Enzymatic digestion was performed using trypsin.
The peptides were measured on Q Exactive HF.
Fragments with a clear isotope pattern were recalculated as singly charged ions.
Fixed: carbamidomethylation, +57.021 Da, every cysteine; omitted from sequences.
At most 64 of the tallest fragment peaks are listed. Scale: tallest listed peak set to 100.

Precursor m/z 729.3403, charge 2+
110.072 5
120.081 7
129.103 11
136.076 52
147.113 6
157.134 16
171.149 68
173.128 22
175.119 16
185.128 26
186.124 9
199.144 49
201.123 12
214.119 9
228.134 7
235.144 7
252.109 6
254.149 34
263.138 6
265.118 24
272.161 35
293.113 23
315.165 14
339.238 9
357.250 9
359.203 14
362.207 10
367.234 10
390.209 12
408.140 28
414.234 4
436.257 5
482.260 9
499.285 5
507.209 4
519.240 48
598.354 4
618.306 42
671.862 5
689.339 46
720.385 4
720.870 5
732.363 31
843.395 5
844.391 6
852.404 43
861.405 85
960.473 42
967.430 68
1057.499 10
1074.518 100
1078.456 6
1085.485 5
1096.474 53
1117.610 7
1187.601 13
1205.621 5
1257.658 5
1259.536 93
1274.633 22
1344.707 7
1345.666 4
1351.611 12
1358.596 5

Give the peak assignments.
136.08 = imm Y, 171.15 = a2, 175.12 = y1, 199.14 = b2, 235.14 = VY-CO internal, 263.14 = VY internal, 265.12 = YE-CO internal, 293.11 = YE internal, 359.20 = y3, 362.21 = b3, 408.14 = YED internal, 507.21 = VYED internal, 519.24 = y4, 618.31 = y5, 689.34 = y6, 852.40 = y7, 967.43 = y8, 1078.46 = y9-H2O, 1096.47 = y9, 1259.54 = y10, 1358.60 = y11

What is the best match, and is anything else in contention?
VVYEDYAVCSPR [almost certain]

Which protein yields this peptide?
Mediator of RNA polymerase II transcription subunit 12 (MED12, H3K2Y6), residues 2003 to 2014; number of other genes with the same peptide: 4.

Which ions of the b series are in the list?
b2 and b3.